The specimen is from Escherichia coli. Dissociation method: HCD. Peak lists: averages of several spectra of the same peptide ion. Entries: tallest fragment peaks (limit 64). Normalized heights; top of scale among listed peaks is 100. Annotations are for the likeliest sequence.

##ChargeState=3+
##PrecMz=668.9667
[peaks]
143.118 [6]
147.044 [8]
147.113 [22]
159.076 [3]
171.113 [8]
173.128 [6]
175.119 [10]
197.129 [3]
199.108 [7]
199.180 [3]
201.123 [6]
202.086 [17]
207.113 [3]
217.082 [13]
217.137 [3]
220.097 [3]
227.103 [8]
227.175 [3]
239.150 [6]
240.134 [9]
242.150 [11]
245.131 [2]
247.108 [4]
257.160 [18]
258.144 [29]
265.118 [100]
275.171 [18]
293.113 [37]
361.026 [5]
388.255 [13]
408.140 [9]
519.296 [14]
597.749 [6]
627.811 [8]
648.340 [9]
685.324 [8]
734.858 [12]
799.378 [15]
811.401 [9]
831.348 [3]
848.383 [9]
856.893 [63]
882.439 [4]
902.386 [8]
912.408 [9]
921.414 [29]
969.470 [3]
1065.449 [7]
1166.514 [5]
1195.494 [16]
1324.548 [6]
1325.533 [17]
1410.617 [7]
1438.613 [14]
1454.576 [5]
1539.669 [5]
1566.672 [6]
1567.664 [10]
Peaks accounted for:
147.11  y1
275.17  y2
388.26  y3
519.30  y4
648.34  y5
811.40  y6
882.44  y7
969.47  y8
627.81  y10^2
685.32  y11^2
734.86  y12^2
799.38  y13^2
856.89  y14^2
921.41  y15^2
293.11  b2
408.14  b3
597.75  b10^2
257.16  y2-18
258.14  y2-17
848.38  y14-17^2
912.41  y15-18^2
265.12  a2
159.08  int SA
217.08  int ES
217.14  int ML-28
242.15  int LQ
245.13  int ML
Candidate sequences: {"YEDEVDRESAYEMLQK": 0.99}
Modified residues: none | Formula: C85H129N21O33S | Share of listed intensity explained: 68% | Bond coverage: 14 of 15 | From protein: Uncharacterized protein YjgR (yjgR, P39342) | Protein positions: 408-423